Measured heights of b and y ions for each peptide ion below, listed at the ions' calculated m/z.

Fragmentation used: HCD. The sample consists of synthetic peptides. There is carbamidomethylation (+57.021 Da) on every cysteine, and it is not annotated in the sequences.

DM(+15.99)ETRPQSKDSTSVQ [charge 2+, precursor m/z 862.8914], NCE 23
789.857 = 100 "b14(2+)"
805.378 = 44 "y14(2+)"
740.323 = 22 "b13(2+)"
649.261 = 11 "b5"
874.372 = 11 "b7"

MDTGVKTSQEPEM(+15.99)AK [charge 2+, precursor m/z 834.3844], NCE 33
591.281 = 100 "y5"
1036.462 = 79 "y9"
711.351 = 71 "y13(2+)"
1077.488 = 58 "b10"
504.212 = 54 "b5"
1164.557 = 52 "y10"
218.150 = 50 "y2"
582.782 = 50 "y10(2+)"
365.185 = 46 "y3"
935.414 = 46 "y8"
405.144 = 42 "b4"
147.113 = 29 "y1"
247.075 = 23 "b2"
720.323 = 21 "y6"
733.355 = 19 "b7"

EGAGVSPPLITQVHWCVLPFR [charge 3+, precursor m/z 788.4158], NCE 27
932.009 = 100 "y15(2+)"
975.525 = 75 "y16(2+)"
883.482 = 20 "y14(2+)"
1114.562 = 8 "y8"
414.198 = 7 "b5"
977.503 = 7 "y7"
315.130 = 6 "b4"
419.240 = 6 "y3"
1053.569 = 6 "y18(2+)"
501.230 = 5 "b6"
1442.736 = 5 "y11"
187.071 = 4 "b2"
721.872 = 4 "y11(2+)"
778.414 = 4 "y12(2+)"
791.423 = 4 "y6"
1025.059 = 4 "y17(2+)"
1213.630 = 3 "y9"
1341.688 = 3 "y10"
532.324 = 2 "y4"
175.119 = 1 "y1"
258.108 = 1 "b3"
834.956 = 1 "y13(2+)"

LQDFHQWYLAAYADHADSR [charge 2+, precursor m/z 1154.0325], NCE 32
585.274 = 100 "y5"
262.151 = 83 "y2"
769.363 = 47 "b6"
1076.476 = 46 "y10"
1538.702 = 44 "y13"
1352.623 = 42 "y12"
641.304 = 39 "b5"
1005.438 = 37 "y9"
1189.560 = 36 "y11"
357.177 = 32 "b3"
934.401 = 25 "y8"
955.442 = 25 "b7"
1118.505 = 22 "b8"
771.338 = 20 "y7"
1666.761 = 19 "y14"
700.301 = 14 "y6"
1231.589 = 14 "b9"
1302.627 = 14 "b10"
902.414 = 12 "y15(2+)"
242.150 = 10 "b2"
504.245 = 8 "b4"
975.948 = 8 "y16(2+)"
175.119 = 7 "y1"
377.178 = 7 "y3"
1023.461 = 7 "b17(2+)"

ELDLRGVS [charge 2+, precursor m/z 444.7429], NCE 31
646.352 = 100 "y6"
243.134 = 53 "b2"
531.325 = 52 "y5"
106.050 = 34 "y1"
418.241 = 21 "y4"
314.177 = 15 "b5(2+)"
759.436 = 7 "y7"
783.436 = 3 "b7"
684.367 = 2 "b6"

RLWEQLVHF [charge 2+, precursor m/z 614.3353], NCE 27
925.525 = 100 "b7"
303.145 = 53 "y2"
531.796 = 45 "b8(2+)"
826.457 = 22 "b6"
166.086 = 9 "y1"
713.373 = 7 "b5"
413.732 = 4 "b6(2+)"
585.314 = 4 "b4"
402.214 = 3 "y3"
463.266 = 2 "b7(2+)"
357.190 = 1 "b5(2+)"

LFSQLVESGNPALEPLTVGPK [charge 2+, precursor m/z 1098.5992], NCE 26
1121.656 = 100 "y11"
711.440 = 58 "y7"
1508.796 = 37 "y15"
1379.753 = 31 "y14"
301.187 = 29 "y3"
1292.721 = 27 "y13"
840.483 = 24 "y8"
589.334 = 23 "b5"
688.403 = 20 "b6"
476.250 = 17 "b4"
1607.864 = 17 "y16"
1075.542 = 15 "b10"
1235.699 = 14 "y12"
953.567 = 11 "y9"
561.332 = 10 "y11(2+)"
817.445 = 10 "b7"
400.255 = 9 "y4"
501.303 = 9 "y5"
261.160 = 8 "b2"
904.477 = 6 "b8"
1024.604 = 6 "y10"
244.166 = 4 "y2"
961.499 = 4 "b9"
1485.758 = 4 "b14"
1720.948 = 4 "y17"
1356.716 = 3 "b13"
348.192 = 2 "b3"
1243.632 = 2 "b12"
614.387 = 1 "y6"
925.007 = 1 "y18(2+)"
968.523 = 1 "y19(2+)"

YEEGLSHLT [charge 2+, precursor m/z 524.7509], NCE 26
756.389 = 100 "y7"
293.113 = 78 "b2"
627.346 = 35 "y6"
885.431 = 21 "y8"
457.241 = 16 "y4"
422.156 = 11 "b3"
570.325 = 7 "y5"
370.208 = 5 "y3"
408.680 = 5 "b7(2+)"

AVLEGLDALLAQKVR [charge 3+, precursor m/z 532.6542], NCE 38
714.462 = 100 "y6"
601.378 = 86 "y5"
171.113 = 74 "b2"
1013.610 = 51 "y9"
827.546 = 50 "y7"
898.583 = 40 "y8"
175.119 = 27 "y1"
530.341 = 24 "y4"
592.362 = 22 "y11(2+)"
1183.716 = 19 "y11"
402.282 = 13 "y3"
656.883 = 13 "y12(2+)"
274.187 = 11 "y2"
284.197 = 11 "b3"
470.261 = 11 "b5"
507.309 = 11 "y9(2+)"
449.795 = 10 "y8(2+)"
413.239 = 8 "b4"
357.735 = 6 "y6(2+)"
414.277 = 5 "y7(2+)"
563.851 = 5 "y10(2+)"
713.425 = 5 "y13(2+)"
1312.758 = 4 "y12"
583.345 = 3 "b6"
1126.694 = 3 "y10"
301.193 = 2 "y5(2+)"

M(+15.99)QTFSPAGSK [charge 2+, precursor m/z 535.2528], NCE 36
459.256 = 100 "y5"
546.288 = 51 "y6"
794.404 = 47 "y8"
693.357 = 41 "y7"
291.166 = 28 "y3"
276.101 = 26 "b2"
234.145 = 12 "y2"
147.113 = 11 "y1"
362.203 = 10 "y4"
377.149 = 9 "b3"
922.463 = 5 "y9"
230.132 = 2 "y5(2+)"

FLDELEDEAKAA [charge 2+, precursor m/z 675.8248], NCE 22
1090.490 = 100 "y10"
631.301 = 81 "b11(2+)"
261.160 = 53 "b2"
733.336 = 49 "y7"
161.092 = 30 "y2"
1062.463 = 30 "b9"
846.420 = 28 "y8"
505.229 = 27 "b4"
595.782 = 26 "b10(2+)"
604.294 = 26 "y6"
1190.558 = 23 "b10"
618.313 = 22 "b5"
376.187 = 21 "b3"
289.187 = 20 "y3"
975.463 = 18 "y9"
747.356 = 15 "b6"
360.224 = 12 "y4"
991.425 = 9 "b8"
489.267 = 8 "y5"
862.383 = 8 "b7"
1203.574 = 6 "y11"
545.749 = 4 "y10(2+)"
602.291 = 4 "y11(2+)"
1261.595 = 1 "b11"

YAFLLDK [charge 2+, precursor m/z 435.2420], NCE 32
635.376 = 100 "y5"
262.140 = 78 "y2"
375.224 = 77 "y3"
706.413 = 75 "y6"
235.108 = 47 "b2"
488.308 = 46 "y4"
147.113 = 26 "y1"
382.176 = 7 "b3"
318.192 = 2 "y5(2+)"